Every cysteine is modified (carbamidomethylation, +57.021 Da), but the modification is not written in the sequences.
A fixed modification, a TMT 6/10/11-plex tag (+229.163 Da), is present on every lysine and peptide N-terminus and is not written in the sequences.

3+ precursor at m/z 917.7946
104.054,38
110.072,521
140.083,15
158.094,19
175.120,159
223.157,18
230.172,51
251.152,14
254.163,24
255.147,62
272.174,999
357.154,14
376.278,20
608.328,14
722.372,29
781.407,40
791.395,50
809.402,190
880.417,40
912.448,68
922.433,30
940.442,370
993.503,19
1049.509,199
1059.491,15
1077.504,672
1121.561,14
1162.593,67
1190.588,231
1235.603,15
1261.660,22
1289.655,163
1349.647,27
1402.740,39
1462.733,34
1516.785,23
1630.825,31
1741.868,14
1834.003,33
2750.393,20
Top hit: GYGTGGSMHIVINNQIGFTTSDPR, probability 99%
Molecular formula: C116[13C]4H188N33[15N]O38S; Calculated monoisotopic mass: 2750.3649 Da; Bond coverage: 14 of 23; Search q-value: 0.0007; Protein match: 2-oxoglutarate dehydrogenase E1 component (odhA, Q59106); Location: 381-404; Organism: Cupriavidus necator; Precursor neutral mass: 2750.362 Da; Order not shown by the fragments: G1-T4, G17-D22
Ions assigned:
175.120 → y1+
272.174 → y2+
880.417 → y8+
993.503 → y9+
1121.561 → y10+
1235.603 → y11+
1349.647 → y12+
1462.733 → y13+
781.407 → y14++
608.328 → b4+
722.372 → b6+
809.402 → b7+
940.442 → b8+
1077.504 → b9+
1190.588 → b10+
1289.655 → b11+
1402.740 → b12+
1516.785 → b13+
1630.825 → b14+
158.094 → y1-NH3+
254.163 → y2-H2O+
255.147 → y2-NH3+
791.395 → b7-H2O+
922.433 → b8-H2O+
1059.491 → b9-H2O+
1741.868 → b15-NH3+
912.448 → a8+
1049.509 → a9+
1162.593 → a10+
1261.660 → a11+
223.157 → int HI-CO
251.152 → int HI
357.154 → int NNQ
104.054 → M immonium
110.072 → H immonium
230.172 → intact tag

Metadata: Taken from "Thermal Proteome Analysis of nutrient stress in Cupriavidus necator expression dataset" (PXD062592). Species of origin: Cupriavidus necator H16. Conditions of this sample: strain: H16; material: cells. Peptides were generated by digestion with trypsin. What were the spectra measured on? Q Exactive. Fragment m/z values are singly charged equivalents where a charge could be assigned, and as recorded otherwise.